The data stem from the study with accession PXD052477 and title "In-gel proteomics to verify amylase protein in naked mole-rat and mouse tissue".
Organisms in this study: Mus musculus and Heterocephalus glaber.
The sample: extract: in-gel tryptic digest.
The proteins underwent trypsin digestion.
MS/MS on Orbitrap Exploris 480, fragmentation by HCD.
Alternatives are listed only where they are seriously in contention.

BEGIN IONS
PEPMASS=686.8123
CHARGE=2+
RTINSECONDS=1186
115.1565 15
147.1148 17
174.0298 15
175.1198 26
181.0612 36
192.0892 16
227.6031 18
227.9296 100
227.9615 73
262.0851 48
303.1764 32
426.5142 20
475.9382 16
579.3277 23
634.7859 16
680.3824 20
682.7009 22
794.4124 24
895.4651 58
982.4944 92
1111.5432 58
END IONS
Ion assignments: 982.4944 [y_8], 895.4651 [y_7], 1111.5432 [y_9], 262.0851 [b_2], 303.1764 [y_2], 175.1198 [y_1], 794.4124 [y_6], 579.3277 [y_4], 680.3824 [y_5]
Rank 1: NM[Oxidation]ESTNTYIQR, very strong, 99%
Molecular formula: C55H89N17O22S
Calculated monoisotopic mass: 1371.6089 Da
Matched intensity: 51%
Bond coverage: 8 of 10
Precursor neutral mass: 1371.610 Da